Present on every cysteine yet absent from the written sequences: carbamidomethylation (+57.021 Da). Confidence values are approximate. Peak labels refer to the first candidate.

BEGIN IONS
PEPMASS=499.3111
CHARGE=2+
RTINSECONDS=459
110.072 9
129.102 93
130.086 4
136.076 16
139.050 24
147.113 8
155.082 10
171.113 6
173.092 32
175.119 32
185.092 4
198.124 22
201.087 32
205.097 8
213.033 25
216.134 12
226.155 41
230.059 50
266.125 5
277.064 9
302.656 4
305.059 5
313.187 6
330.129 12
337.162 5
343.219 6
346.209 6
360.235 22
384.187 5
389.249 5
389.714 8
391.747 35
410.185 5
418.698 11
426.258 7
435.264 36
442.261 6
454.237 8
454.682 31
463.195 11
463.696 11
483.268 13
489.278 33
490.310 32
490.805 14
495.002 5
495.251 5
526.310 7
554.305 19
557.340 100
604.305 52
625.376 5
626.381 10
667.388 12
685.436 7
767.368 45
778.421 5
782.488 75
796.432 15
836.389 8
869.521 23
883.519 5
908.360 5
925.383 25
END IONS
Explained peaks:
175.119  y1
557.340  y5
685.436  y6
343.219  y6^2
782.488  y7
391.747  y7^2
869.521  y8
435.264  y8^2
216.134  b2
313.187  b3
426.258  y8-H2O^2
198.124  b2-H2O
490.310  p-H2O^2
Assignment: KSPKPTALR (confidence 99%)
Elemental formula: C44H80N14O12; Precursor error: -0.4 ppm; Explained intensity: 33%; Cleavages seen: 5 of 8; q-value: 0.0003; Protein match: Histone acetyltransferase SAGA, TRRAP/TRA1 component, PI-3 kinase superfamily (A0A0F7SLU9); Residues: 3851-3859; Organism: Phaffia rhodozyma; Measured neutral mass: 996.608 Da; Residues whose order the peaks leave open: P5-L8

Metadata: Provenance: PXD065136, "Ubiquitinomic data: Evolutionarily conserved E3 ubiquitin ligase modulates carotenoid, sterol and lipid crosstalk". Sample origin: Phaffia rhodozyma. The sample: strain: CBS 6938; material: cells; time: 12 h culture; extract: K-ε-GG ubiquitin remnant peptide enrichment. Digest: trypsin. Spectra from Q Exactive HF-X, fragmentation method HCD.